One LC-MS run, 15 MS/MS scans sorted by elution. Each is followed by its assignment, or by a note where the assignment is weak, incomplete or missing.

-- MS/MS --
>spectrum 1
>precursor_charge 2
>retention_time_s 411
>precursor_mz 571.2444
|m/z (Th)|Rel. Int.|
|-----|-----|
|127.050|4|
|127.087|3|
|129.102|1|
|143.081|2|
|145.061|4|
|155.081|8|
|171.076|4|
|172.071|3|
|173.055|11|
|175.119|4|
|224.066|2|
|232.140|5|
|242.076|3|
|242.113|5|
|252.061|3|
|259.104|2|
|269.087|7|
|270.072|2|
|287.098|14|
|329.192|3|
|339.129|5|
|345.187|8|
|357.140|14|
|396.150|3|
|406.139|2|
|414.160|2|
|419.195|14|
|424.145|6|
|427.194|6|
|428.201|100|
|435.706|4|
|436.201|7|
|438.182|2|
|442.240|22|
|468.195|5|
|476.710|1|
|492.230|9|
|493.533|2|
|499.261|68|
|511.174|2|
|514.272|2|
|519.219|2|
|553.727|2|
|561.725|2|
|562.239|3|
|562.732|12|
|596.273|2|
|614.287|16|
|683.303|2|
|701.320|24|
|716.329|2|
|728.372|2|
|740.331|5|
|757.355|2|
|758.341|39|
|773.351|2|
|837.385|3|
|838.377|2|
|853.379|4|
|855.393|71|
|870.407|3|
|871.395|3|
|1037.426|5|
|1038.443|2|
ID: DGNPGSDGPP(+15.99)GR
Conf.: fair
Fragment annotation: 175.119 y1 | 232.140 y2 | 345.187 y3 | 442.240 y4 | 499.261 y5 | 614.287 y6 | 701.320 y7 | 758.341 y8 | 855.393 y9 | 428.201 y9^2+ | 173.055 b2 | 287.098 b3 | 596.273 y6-H2O | 683.303 y7-H2O | 740.331 y8-H2O | 837.385 y9-H2O | 419.195 y9-H2O^2+ | 476.710 y10-NH3^2+ | 269.087 b3-H2O | 270.072 b3-NH3 | 424.145 b5-NH3 | 511.174 b6-NH3 | 145.061 a2 | 259.104 a3 | 562.239 parent-H2O^2+ | 562.732 parent-NH3^2+ | 127.087 PG-CO internal | 143.081 P(+15.99)G-CO internal | 155.081 PG internal | 171.076 P(+15.99)G internal | 172.071 GN internal | 242.113 PGS internal | 357.140 PGSD internal | 414.160 PGSDG internal

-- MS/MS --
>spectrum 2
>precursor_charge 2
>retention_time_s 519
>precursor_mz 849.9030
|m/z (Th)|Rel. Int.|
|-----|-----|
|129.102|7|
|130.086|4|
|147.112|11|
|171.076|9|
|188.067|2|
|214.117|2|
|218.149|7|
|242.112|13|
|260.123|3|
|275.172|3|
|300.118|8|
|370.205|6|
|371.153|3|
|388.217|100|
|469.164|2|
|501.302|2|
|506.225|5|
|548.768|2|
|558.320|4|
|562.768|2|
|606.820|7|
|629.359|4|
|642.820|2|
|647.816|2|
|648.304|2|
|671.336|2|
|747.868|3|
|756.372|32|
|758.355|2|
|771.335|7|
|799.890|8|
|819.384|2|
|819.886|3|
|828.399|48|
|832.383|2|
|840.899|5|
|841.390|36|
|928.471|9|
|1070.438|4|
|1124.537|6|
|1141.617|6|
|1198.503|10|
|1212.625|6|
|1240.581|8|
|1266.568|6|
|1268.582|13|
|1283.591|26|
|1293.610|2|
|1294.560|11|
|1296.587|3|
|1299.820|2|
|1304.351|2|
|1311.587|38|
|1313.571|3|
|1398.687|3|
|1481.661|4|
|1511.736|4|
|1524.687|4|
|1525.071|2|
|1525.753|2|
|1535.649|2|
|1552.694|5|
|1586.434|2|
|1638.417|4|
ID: GRP(+15.99)GADGGRGMPGEP(+15.99)GAK
Conf.: speculative
Fragment annotation: 147.112 y1 | 218.149 y2 | 275.172 y3 | 388.217 y4 | 671.336 y7 | 1311.587 b14 | 1481.661 b16 | 1552.694 b17 | 129.102 y1-H2O | 130.086 y1-NH3 | 506.225 b11-NH3^2+ | 1294.560 b14-NH3 | 1535.649 b17-NH3 | 1283.591 a14 | 840.899 parent-H2O^2+ | 841.390 parent-NH3^2+ | 171.076 P(+15.99)G internal | 242.112 P(+15.99)GA internal | 300.118 GEP(+15.99) internal | 371.153 EP(+15.99)GA internal

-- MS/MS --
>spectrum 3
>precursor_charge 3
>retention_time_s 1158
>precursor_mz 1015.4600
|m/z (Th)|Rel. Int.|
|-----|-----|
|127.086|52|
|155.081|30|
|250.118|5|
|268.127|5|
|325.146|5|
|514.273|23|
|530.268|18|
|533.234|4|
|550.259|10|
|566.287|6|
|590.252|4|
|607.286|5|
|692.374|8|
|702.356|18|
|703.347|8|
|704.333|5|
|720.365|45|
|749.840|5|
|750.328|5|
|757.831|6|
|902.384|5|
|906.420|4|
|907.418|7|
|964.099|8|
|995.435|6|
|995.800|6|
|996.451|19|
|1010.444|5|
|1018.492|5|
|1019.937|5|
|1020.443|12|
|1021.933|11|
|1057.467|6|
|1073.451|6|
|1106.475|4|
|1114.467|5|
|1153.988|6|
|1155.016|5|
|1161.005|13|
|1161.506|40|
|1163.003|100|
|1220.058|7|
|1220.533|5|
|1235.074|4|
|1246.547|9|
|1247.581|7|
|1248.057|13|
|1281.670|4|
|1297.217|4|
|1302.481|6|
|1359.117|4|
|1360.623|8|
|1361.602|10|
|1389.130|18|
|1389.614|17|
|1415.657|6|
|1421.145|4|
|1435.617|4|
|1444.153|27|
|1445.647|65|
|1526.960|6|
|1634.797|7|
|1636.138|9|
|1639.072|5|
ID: GPP(+15.99)GPQGLPGQP(+15.99)GTAGEP(+15.99)GRDGNP(+15.99)GSDGQP(+15.99)GR
Conf.: speculative
Lower-ranked matches: GPP(+15.99)GPQGLP(+15.99)GQPGTAGEP(+15.99)GRDGNP(+15.99)GSDGQP(+15.99)GR [speculative]
Fragment annotation for the leading candidate: 530.268 y5 | 902.384 y9 | 1073.451 y11 | 757.831 y15^2+ | 1021.933 y21^2+ | 1114.467 y23^2+ | 1163.003 y24^2+ | 1248.057 y26^2+ | 1360.623 y28^2+ | 1389.130 y29^2+ | 1445.647 y30^2+ | 964.099 y30^3+ | 996.451 y31^3+ | 155.081 b2 | 268.127 b3 | 325.146 b4 | 550.259 b6 | 607.286 b7 | 720.365 b8 | 1435.617 b31^2+ | 1153.988 y24-H2O^2+ | 250.118 b3-H2O | 533.234 b6-NH3 | 590.252 b7-NH3 | 702.356 b8-H2O | 703.347 b8-NH3 | 127.086 a2 | 692.374 a8 | 566.287 P(+15.99)GPQGL internal

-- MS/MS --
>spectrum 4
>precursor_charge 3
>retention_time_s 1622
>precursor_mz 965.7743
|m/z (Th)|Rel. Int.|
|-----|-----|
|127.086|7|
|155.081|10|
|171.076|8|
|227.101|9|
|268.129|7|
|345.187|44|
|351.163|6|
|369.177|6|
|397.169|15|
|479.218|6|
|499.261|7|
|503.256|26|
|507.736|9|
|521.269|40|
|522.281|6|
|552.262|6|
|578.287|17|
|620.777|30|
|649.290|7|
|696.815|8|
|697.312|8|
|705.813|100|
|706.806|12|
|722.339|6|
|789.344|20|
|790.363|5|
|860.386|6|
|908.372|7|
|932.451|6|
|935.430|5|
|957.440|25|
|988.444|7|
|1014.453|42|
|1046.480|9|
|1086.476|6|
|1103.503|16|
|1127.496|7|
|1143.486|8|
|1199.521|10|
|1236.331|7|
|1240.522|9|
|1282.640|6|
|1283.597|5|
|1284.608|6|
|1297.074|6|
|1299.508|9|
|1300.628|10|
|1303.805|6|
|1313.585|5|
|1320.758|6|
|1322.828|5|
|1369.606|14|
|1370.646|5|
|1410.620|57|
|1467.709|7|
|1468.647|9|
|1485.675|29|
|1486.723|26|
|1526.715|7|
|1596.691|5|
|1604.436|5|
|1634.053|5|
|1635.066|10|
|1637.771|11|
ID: GPP(+15.99)GPVGP(+15.99)PGSNGPVGEP(+15.99)GPEGPAGNDGTP(+15.99)GR
Conf.: tentative
Lower-ranked matches: GPPGP(+15.99)VGPP(+15.99)GSNGPVGEP(+15.99)GPEGPAGNDGTP(+15.99)GR [speculative]
Fragment annotation for the leading candidate: 345.187 y3 | 503.256 y5 | 789.344 y8 | 860.386 y9 | 957.440 y10 | 479.218 y10^2+ | 1014.453 y11 | 507.736 y11^2+ | 1143.486 y12 | 620.777 y13^2+ | 649.290 y14^2+ | 1410.620 y15 | 705.813 y15^2+ | 1596.691 y17 | 155.081 b2 | 268.129 b3 | 521.269 b6 | 578.287 b7 | 932.451 b11 | 1046.480 b12 | 1103.503 b13 | 1485.675 b17 | 696.815 y15-H2O^2+ | 697.312 y15-NH3^2+ | 1086.476 b13-NH3 | 1467.709 b17-H2O | 1468.647 b17-NH3 | 1637.771 b19-H2O | 127.086 a2 | 171.076 P(+15.99)G internal | 227.101 PE internal | 397.169 EP(+15.99)GP internal

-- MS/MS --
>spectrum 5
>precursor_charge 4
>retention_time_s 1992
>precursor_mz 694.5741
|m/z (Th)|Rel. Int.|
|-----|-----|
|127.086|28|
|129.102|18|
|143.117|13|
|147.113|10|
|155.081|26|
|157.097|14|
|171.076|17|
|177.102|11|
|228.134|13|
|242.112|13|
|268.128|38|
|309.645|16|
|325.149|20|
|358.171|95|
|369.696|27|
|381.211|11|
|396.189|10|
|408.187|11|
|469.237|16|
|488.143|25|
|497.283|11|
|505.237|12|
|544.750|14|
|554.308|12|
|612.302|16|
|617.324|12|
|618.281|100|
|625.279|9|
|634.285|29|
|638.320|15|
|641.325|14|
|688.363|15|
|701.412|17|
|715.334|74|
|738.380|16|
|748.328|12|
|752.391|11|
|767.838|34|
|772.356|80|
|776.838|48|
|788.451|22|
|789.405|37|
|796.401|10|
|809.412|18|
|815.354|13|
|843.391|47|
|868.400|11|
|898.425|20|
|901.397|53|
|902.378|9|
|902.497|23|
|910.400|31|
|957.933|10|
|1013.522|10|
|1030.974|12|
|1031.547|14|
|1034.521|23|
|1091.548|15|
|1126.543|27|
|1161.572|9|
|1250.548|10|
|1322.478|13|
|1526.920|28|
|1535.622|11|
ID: QGPSGASGERGP(+15.99)P(+15.99)GPMGPP(+15.99)GLAGPP(+15.99)GESGR
Conf.: speculative
Lower-ranked matches: QGP(+15.99)SGASGERGPP(+15.99)GPMGPP(+15.99)GLAGPP(+15.99)GESGR [speculative]
Fragment annotation for the leading candidate: 505.237 y5 | 618.281 y6 | 309.645 y6^2+ | 715.334 y7 | 358.171 y7^2+ | 772.356 y8 | 843.391 y9 | 1126.543 y12 | 612.302 y13^2+ | 634.285 b14^2+ | 748.328 b16^2+ | 776.838 b17^2+ | 910.400 b20^2+ | 1030.974 b23^2+ | 625.279 b14-H2O^2+ | 767.838 b17-H2O^2+ | 901.397 b20-H2O^2+ | 957.933 b21-H2O^2+ | 127.086 GP-CO internal | 155.081 GP internal | 171.076 GP(+15.99) internal | 242.112 GPS internal | 268.128 P(+15.99)GP internal | 325.149 GPP(+15.99)G internal | 381.211 PP(+15.99)GL internal

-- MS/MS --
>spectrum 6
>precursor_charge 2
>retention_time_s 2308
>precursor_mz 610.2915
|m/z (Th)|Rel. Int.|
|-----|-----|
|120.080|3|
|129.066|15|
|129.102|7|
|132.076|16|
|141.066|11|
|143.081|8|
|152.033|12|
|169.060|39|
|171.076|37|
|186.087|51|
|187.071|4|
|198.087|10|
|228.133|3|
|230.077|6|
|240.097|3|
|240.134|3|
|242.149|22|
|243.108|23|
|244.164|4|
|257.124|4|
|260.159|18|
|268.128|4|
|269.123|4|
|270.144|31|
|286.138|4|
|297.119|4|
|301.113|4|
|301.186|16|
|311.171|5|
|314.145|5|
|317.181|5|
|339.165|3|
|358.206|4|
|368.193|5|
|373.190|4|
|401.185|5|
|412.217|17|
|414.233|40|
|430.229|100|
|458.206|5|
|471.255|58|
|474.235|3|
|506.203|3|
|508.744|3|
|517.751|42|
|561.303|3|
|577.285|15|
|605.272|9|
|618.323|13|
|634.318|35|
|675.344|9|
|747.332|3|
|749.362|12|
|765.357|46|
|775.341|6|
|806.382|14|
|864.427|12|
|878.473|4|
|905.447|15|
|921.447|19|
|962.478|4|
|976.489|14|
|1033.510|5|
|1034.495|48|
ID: GQP(+15.99)GVMGFP(+15.99)GP(+15.99)K
Conf.: fair
Fragment annotation: 260.159 y2 | 317.181 y3 | 430.229 y4 | 634.318 y6 | 765.357 y7 | 864.427 y8 | 921.447 y9 | 1034.495 y10 | 517.751 y10^2+ | 186.087 b2 | 129.102 y1-H2O | 242.149 y2-H2O | 412.217 y4-H2O | 169.060 b2-NH3 | 143.081 P(+15.99)G-CO internal | 171.076 P(+15.99)G internal | 270.144 P(+15.99)GV internal | 401.185 P(+15.99)GVM internal | 458.206 P(+15.99)GVMG internal | 605.272 P(+15.99)GVMGF internal | 120.080 imm(F)

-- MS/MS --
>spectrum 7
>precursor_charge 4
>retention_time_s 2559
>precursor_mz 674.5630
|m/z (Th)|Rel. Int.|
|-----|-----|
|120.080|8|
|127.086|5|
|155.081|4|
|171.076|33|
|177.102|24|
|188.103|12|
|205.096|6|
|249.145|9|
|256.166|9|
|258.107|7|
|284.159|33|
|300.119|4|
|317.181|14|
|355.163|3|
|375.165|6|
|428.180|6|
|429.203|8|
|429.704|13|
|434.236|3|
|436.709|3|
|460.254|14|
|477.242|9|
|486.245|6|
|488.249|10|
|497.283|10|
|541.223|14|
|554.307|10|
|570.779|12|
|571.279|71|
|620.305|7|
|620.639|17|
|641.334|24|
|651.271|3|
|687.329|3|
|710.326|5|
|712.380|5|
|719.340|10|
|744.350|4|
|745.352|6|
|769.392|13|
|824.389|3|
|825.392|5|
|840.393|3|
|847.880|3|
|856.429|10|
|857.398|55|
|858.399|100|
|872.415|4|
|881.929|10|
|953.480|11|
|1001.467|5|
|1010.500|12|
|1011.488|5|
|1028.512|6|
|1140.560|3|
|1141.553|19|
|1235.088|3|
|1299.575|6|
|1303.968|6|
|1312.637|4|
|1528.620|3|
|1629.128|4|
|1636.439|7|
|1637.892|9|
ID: GFSGLQGPP(+15.99)GSP(+15.99)GSP(+15.99)GEQGPSGASGPAGPR
Conf.: speculative
Fragment annotation: 497.283 y5 | 249.145 y5^2+ | 554.307 y6 | 641.334 y7 | 712.380 y8 | 769.392 y9 | 856.429 y10 | 953.480 y11 | 477.242 y11^2+ | 1010.500 y12 | 719.340 y16^2+ | 847.880 y19^2+ | 205.096 b2 | 1001.467 b11 | 710.326 y16-H2O^2+ | 840.393 b9-NH3 | 177.102 a2 | 258.107 P(+15.99)GS internal | 300.119 P(+15.99)GE internal | 355.163 PP(+15.99)GS internal | 428.180 P(+15.99)GEQ internal | 120.080 imm(F)

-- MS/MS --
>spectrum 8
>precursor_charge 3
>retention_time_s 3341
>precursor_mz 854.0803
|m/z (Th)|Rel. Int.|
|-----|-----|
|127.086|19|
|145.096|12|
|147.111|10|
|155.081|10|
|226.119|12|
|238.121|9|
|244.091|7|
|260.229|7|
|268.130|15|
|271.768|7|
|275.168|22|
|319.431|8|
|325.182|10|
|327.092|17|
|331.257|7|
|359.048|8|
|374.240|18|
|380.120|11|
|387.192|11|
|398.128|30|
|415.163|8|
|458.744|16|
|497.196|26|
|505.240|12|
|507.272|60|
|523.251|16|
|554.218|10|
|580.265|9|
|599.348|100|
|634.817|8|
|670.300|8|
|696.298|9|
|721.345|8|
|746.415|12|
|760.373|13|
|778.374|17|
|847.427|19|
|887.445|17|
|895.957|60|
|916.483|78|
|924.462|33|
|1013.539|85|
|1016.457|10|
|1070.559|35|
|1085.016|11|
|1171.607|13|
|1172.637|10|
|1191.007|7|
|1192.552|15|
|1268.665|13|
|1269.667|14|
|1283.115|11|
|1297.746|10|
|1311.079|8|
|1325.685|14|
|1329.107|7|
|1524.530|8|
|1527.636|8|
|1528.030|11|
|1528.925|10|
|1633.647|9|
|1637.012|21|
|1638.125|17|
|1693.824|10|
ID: GNDGAVGAAGPP(+15.99)GPTGPTGPP(+15.99)GFPGAVGAK
Conf.: fair
Fragment annotation: 147.111 y1 | 275.168 y3 | 374.240 y4 | 599.348 y7 | 746.415 y8 | 916.483 y10 | 458.744 y10^2+ | 1013.539 y11 | 507.272 y11^2+ | 1070.559 y12 | 1171.607 y13 | 1268.665 y14 | 1325.685 y15 | 1693.824 y19 | 847.427 y19^2+ | 895.957 y20^2+ | 924.462 y21^2+ | 415.163 b5 | 887.445 y20-NH3^2+ | 327.092 b4-NH3 | 398.128 b5-NH3 | 497.196 b6-NH3 | 554.218 b7-NH3 | 696.298 b9-NH3 | 127.086 GP-CO internal | 155.081 GP internal | 226.119 AGP internal | 244.091 DGA internal | 268.130 GPP(+15.99) internal | 523.251 PP(+15.99)GPTG internal | 1269.667 y14 iso1

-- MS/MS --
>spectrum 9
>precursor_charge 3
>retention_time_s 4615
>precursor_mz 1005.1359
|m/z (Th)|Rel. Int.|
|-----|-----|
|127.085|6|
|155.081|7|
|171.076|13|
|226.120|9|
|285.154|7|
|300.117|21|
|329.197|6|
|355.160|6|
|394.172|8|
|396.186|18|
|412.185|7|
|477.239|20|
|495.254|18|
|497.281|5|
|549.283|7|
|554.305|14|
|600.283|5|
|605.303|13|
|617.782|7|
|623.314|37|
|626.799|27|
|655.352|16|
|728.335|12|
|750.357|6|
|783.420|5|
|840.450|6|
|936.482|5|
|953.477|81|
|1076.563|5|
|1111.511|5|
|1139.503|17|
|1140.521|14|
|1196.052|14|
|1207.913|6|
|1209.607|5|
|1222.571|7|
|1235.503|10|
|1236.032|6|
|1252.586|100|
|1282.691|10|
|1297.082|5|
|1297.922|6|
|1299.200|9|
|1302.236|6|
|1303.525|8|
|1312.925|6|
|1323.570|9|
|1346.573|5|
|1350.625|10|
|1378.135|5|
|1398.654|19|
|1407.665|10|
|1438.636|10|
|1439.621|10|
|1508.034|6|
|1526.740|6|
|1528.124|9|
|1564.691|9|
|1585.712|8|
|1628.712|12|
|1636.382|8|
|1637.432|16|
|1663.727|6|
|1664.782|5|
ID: GPP(+15.99)GAVGAP(+15.99)GPQGFQGPAGEP(+15.99)GEP(+15.99)GQTGPAGPR
Conf.: speculative
Fragment annotation: 329.197 y3 | 497.281 y5 | 554.305 y6 | 655.352 y7 | 783.420 y8 | 953.477 y10 | 477.239 y10^2+ | 1252.586 y13 | 626.799 y13^2+ | 1438.636 y15 | 1196.052 y25^2+ | 155.081 b2 | 396.186 b5 | 495.254 b6 | 623.314 b8 | 1222.571 b14 | 1350.625 b15 | 1407.665 b16 | 605.303 b8-H2O | 127.085 a2 | 171.076 P(+15.99)G internal | 226.120 PQ internal | 285.154 GAVG internal | 300.117 GEP(+15.99) internal | 355.160 PAGE internal

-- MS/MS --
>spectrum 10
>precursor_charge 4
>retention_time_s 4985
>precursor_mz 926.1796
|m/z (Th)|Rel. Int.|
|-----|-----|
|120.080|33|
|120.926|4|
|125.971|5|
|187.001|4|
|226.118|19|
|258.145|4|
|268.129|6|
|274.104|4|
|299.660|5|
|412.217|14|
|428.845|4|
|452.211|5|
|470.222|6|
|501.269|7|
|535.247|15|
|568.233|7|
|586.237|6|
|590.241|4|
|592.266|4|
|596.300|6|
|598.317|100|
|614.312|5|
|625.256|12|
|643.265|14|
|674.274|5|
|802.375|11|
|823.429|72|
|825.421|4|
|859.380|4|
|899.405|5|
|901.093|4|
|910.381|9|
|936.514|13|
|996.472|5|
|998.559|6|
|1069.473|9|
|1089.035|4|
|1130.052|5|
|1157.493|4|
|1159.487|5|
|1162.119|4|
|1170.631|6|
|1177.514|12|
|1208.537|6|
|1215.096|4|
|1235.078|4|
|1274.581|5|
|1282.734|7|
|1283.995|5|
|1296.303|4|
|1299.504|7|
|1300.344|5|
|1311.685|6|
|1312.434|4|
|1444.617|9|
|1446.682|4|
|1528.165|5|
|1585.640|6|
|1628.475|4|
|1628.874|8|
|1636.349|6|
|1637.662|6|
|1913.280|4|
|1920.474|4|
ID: TGDSGPAGP(+15.99)PGP(+15.99)PGPP(+15.99)GPP(+15.99)GPPSGGYDFSFLPQPPQEK
Conf.: speculative
Lower-ranked matches: TGDSGPAGP(+15.99)PGPP(+15.99)GPP(+15.99)GP(+15.99)PGPPSGGYDFSFLPQPPQEK [speculative]; TGDSGPAGPP(+15.99)GP(+15.99)PGPP(+15.99)GP(+15.99)PGPPSGGYDFSFLPQPPQEK [speculative]
Fragment annotation for the leading candidate: 501.269 y4 | 598.317 y5 | 299.660 y5^2+ | 823.429 y7 | 412.217 y7^2+ | 936.514 y8 | 1170.631 y10 | 274.104 b3 | 586.237 b7 | 643.265 b8 | 910.381 b11 | 1177.514 b14 | 1274.581 b15 | 1444.617 b17 | 258.145 y2-H2O | 568.233 b7-H2O | 625.256 b8-H2O | 1159.487 b14-H2O | 226.118 PQ internal | 268.129 GP(+15.99)P internal | 452.211 PPQE internal | 535.247 P(+15.99)PGP(+15.99)PG internal | 120.080 imm(F)

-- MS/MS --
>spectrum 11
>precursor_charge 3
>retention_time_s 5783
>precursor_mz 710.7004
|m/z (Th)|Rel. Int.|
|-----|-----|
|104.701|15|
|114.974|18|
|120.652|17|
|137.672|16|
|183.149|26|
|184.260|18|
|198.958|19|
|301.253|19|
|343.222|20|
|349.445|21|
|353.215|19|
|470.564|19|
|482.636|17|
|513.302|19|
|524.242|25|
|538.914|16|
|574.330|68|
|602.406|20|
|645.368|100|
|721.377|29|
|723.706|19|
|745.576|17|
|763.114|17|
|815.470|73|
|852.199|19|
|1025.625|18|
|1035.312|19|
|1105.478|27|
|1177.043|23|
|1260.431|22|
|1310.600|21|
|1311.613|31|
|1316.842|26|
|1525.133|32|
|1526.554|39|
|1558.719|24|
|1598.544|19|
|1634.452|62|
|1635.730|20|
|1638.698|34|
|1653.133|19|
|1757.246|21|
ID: GPP(+15.99)GAQGPP(+15.99)GSP(+15.99)GPLGIAGLTGAR
Conf.: speculative
Fragment annotation: 574.330 y6 | 645.368 y7 | 815.470 y9 | 1025.625 y11 | 513.302 y11^2+ | 524.242 b6 | 1105.478 b13

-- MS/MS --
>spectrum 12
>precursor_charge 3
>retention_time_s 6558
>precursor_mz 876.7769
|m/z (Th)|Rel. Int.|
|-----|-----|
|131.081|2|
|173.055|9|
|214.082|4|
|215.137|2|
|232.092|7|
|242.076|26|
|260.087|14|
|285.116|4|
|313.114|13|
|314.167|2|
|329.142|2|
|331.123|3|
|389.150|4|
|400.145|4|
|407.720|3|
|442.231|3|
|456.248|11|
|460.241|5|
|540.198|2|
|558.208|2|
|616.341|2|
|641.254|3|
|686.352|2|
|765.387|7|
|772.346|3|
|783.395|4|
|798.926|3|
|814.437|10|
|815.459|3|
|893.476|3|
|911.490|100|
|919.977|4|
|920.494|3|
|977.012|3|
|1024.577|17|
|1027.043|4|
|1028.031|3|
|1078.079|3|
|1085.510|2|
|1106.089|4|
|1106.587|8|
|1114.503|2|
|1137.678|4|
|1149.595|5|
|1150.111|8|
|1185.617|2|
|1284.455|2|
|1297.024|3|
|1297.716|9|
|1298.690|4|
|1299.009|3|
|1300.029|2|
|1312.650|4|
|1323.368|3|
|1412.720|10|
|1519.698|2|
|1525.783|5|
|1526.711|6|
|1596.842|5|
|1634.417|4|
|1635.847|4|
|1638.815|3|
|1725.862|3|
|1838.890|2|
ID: DGSASGTTLLEALDC(+57.02)ILPPTRPTDK
Conf.: good
Fragment annotation: 460.241 y4 | 616.341 y5 | 814.437 y7 | 407.720 y7^2+ | 911.490 y8 | 456.248 y8^2+ | 1024.577 y9 | 1137.678 y10 | 1297.716 y11 | 1412.720 y12 | 1525.783 y13 | 1596.842 y14 | 798.926 y14^2+ | 1725.862 y15 | 919.977 y16^2+ | 1027.043 y18^2+ | 1106.089 y20^2+ | 1149.595 y21^2+ | 173.055 b2 | 260.087 b3 | 331.123 b4 | 442.231 y4-H2O | 893.476 y8-H2O | 242.076 b3-H2O | 313.114 b4-H2O | 400.145 b5-H2O | 558.208 b7-H2O | 772.346 b9-H2O | 1085.510 b12-H2O | 232.092 a3 | 215.137 TL internal | 389.150 LDC(+57.02) internal | 1106.587 y20^2+ iso1

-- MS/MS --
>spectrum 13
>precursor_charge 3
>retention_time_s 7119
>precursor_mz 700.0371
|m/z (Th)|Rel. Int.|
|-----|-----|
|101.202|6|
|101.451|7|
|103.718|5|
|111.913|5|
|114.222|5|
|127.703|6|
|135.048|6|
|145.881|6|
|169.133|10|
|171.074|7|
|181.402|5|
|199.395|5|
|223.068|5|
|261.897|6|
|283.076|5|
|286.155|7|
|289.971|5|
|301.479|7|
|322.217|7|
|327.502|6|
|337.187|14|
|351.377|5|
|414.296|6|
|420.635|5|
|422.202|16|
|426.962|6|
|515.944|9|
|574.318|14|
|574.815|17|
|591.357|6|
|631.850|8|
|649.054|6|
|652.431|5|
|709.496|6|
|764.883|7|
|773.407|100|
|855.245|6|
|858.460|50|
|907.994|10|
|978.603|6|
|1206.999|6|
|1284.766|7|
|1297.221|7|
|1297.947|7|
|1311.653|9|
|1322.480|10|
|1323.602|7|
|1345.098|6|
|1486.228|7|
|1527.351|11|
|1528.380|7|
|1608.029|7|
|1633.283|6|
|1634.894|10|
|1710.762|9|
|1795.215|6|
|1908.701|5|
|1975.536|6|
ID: EGPVGLP(+15.99)GIDGRP(+15.99)GPIGPAGPR
Conf.: speculative
Fragment annotation: 574.318 y12^2+ | 773.407 y16^2+ | 858.460 y18^2+ | 907.994 y19^2+ | 764.883 y16-NH3^2+ | 422.202 b5-H2O | 574.815 y12^2+ iso1

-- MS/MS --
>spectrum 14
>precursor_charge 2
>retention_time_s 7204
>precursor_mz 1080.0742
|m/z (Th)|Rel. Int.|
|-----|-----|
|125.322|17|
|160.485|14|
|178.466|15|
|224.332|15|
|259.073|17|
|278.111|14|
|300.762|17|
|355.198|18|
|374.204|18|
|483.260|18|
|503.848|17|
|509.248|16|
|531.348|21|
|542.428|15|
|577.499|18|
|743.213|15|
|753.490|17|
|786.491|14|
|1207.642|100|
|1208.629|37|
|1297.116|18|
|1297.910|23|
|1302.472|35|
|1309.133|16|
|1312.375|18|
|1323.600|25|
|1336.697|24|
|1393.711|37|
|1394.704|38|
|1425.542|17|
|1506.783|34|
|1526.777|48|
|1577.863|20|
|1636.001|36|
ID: GLP(+15.99)GIAGALGEP(+15.99)GPLGISGPP(+15.99)GAR
Conf.: speculative
Fragment annotation: 1207.642 y13 | 1336.697 y14 | 1393.711 y15 | 1506.783 y16 | 355.198 P(+15.99)GIA internal | 1394.704 y15 iso1

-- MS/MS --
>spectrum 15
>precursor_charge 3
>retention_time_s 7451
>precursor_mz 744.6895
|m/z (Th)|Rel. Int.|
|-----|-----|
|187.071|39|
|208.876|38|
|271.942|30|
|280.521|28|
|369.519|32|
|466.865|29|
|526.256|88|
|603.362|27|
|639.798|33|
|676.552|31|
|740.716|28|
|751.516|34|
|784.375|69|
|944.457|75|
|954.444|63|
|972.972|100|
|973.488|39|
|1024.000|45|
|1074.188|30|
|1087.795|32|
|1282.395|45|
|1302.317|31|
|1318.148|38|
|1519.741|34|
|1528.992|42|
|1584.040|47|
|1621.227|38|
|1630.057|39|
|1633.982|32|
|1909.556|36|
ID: GETGPAGRP(+15.99)GEVGPP(+15.99)GPP(+15.99)GP(+15.99)AGEK
Conf.: speculative
Lower-ranked matches: GETGPAGRP(+15.99)GEVGPP(+15.99)GP(+15.99)P(+15.99)GPAGEK [speculative]
Fragment annotation for the leading candidate: 784.375 y8 | 954.444 y10 | 526.256 y11^2+ | 944.457 y20^2+ | 972.972 y21^2+ | 187.071 b2 | 639.798 b14^2+

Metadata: Digestion enzyme: trypsin. For these measurements the instrument was LTQ Orbitrap Velos.